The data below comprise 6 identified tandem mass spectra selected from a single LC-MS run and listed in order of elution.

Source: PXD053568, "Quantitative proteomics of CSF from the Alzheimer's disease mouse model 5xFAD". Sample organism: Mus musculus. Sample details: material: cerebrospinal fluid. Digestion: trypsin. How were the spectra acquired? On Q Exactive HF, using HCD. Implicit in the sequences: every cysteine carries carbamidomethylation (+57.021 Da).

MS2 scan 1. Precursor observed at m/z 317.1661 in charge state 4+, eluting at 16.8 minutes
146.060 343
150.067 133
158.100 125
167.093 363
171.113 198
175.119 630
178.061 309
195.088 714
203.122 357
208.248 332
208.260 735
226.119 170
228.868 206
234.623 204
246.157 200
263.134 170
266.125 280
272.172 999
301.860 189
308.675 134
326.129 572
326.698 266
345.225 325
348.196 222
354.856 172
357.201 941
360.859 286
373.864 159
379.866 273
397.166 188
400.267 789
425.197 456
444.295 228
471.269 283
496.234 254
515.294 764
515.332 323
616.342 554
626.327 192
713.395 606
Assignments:
  175.119 y1
  272.172 y2
  400.267 y3
  515.294 y4
  616.342 y5
  308.675 y5^2
  713.395 y6
  357.201 y6^2
  360.859 y9^3
  379.866 y10^3
  348.196 y6-18^2
  167.093 internal GH-28
  195.088 internal GH
  266.125 internal AGH
  326.129 internal GHM
  397.166 internal AGHM
  425.197 internal GHMV
Ranked matches:
1. GAGHMVPTDKPR - very high
Precursor mass error: +0.5 ppm
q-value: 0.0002
Protein's organism: Mus musculus

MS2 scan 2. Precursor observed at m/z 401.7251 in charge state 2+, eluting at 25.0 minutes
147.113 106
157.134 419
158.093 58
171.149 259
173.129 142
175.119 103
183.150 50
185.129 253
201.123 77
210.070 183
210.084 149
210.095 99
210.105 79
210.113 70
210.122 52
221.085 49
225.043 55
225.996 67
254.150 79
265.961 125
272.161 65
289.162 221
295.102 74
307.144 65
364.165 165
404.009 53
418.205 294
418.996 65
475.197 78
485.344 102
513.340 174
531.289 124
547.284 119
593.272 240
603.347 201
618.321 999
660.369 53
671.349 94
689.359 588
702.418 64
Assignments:
  175.119 y1
  289.162 y3
  418.205 y4
  531.289 y5
  618.321 y6
  689.359 y7
  185.129 b2
  272.161 b3
  158.093 y1-17
  671.349 y7-18
  254.150 b3-18
  157.134 a2
  173.129 internal SL-28
  201.123 internal SL
Ranked matches:
1. IASLEGGR - very high
Precursor mass error: +1.5 ppm
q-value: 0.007
Protein's organism: Mus musculus

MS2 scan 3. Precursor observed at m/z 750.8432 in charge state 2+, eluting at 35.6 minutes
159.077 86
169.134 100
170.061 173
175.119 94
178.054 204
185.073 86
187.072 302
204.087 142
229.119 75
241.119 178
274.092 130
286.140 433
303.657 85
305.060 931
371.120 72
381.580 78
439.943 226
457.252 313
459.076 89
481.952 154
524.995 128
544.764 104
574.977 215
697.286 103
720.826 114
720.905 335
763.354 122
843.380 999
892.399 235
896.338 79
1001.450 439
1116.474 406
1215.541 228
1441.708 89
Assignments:
  175.119 y1
  457.252 y4
  843.380 y7
  1001.450 y9
  1116.474 y10
  1215.541 y11
  187.072 b2
  286.140 b3
  159.077 a2
Ranked matches:
1. DAVVDGTPCEPGQR - very high
Precursor mass error: +2.9 ppm
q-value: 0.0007
Protein's organism: Mus musculus

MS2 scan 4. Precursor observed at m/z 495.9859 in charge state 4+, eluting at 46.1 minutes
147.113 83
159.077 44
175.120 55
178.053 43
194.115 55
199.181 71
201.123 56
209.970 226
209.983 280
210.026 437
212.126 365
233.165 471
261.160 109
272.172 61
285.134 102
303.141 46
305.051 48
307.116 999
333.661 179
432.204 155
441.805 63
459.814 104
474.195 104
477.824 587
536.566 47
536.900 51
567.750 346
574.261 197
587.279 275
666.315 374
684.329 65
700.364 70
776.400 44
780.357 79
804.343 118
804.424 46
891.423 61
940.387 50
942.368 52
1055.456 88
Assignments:
  175.120 y1
  272.172 y2
  432.204 y3
  285.134 y4^2
  666.315 y5
  333.661 y5^2
  780.357 y6
  940.387 y7
  567.750 y9^2
  804.343 y13^2
  536.566 y13^3
  574.261 y14^3
  261.160 b2
  233.165 a2
  474.195 internal SDRD
  536.900 y13^3 iso1
Ranked matches:
1. FLISDRDPPCNPHCPR - very high
Precursor mass error: +2.5 ppm
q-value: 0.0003
Protein's organism: Mus musculus

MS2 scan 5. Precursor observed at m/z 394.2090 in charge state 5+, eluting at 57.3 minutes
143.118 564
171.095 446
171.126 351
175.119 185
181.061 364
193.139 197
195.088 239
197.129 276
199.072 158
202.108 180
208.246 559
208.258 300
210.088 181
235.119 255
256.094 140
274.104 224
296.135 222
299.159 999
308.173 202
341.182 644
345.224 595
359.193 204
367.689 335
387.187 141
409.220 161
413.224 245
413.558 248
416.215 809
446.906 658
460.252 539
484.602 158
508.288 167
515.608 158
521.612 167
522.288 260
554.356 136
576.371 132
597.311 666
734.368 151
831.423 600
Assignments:
  175.119 y1
  345.224 y3
  460.252 y4
  597.311 y5
  299.159 y5^2
  734.368 y6
  367.689 y6^2
  831.423 y7
  416.215 y7^2
  522.288 y9^2
  413.224 y11^3
  446.906 y12^3
  484.602 y13^3
  274.104 b3
  387.187 b4
  199.072 b2-18
  256.094 b3-18
  359.193 a4
  195.088 internal GH
  197.129 internal VP
  235.119 internal PH
  296.135 internal TGH
  308.173 internal GHL
  409.220 internal LTGH
  413.558 y11^3 iso1
Ranked matches:
1. ESGIELTGHLVPHHDGLR - very high
Precursor mass error: +3.3 ppm
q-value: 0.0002
Protein's organism: Mus musculus

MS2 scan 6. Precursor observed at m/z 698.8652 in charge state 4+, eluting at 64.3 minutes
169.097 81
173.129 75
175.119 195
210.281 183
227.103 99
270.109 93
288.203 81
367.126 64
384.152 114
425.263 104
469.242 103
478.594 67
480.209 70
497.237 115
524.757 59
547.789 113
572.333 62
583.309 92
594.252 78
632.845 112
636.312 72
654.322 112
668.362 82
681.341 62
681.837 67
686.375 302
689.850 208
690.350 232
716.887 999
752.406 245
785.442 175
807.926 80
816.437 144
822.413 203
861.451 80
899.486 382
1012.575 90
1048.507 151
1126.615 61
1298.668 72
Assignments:
  175.119 y1
  547.789 y9^2
  583.309 y10^2
  632.845 y11^2
  668.362 y12^2
  716.887 y13^2
  752.406 y14^2
  816.437 y15^2
  1126.615 y21^2
  654.322 b6
  822.413 b8
  1048.507 b10
  524.757 b10^2
  807.926 y15-17^2
  636.312 b6-18
  169.097 internal PA
  227.103 internal PE
Ranked matches:
1. SQTHSLPAPEIQAPAVAPPRPQTQDR - high
Precursor mass error: -1.7 ppm
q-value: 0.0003
Protein's organism: Mus musculus